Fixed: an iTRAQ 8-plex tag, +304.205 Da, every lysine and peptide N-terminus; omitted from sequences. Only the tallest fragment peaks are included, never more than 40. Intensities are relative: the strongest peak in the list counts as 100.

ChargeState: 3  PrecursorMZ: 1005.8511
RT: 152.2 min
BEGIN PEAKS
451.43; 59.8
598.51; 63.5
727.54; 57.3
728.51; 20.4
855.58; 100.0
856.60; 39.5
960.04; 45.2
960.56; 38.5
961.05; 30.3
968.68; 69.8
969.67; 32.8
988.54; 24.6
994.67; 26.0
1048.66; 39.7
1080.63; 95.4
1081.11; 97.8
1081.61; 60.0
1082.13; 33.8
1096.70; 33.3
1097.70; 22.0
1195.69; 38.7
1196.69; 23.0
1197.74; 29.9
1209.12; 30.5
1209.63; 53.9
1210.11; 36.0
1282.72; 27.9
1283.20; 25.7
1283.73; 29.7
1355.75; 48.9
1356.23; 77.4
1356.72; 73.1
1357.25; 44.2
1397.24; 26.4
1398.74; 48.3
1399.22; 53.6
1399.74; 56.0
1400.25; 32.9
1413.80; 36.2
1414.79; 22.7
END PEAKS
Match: LEGGSSNVFSMFEQTQIQEFK as its M+1 isotope (prob. 0.45); else LEGGSSNVFSMFEQ(+0.98)TQIQEFK (prob. 0.30); else LEGGSSN(+0.98)VFSMFEQTQIQEFK (prob. 0.05)
Precursor neutral mass: 3014.531 Da (M+1 peak)
Peak identities (top candidate): 855.58 y4; 1080.63 b17^2+; 968.68 y5; 598.51 y2; 451.43 y1; 727.54 y3; 960.04 b15^2+; 1048.66 b8; 856.60 y4 13C; 1195.69 b9; 1413.80 b11; 1096.70 y6; 969.67 y5 13C; 1209.12 b19^2+; 1197.74 y7; 1282.72 b10 or b20^2+; 1196.69 b9 13C; 1414.79 b11 13C; 1097.70 y6 13C; 728.51 y3 13C

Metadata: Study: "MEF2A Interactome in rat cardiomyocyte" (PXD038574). Taxon: Rattus norvegicus. Digest: trypsin. The mass spectrometer used was Orbitrap Fusion, with CID as the fragmentation method. Expect fragment mass errors of up to 0.5 m/z.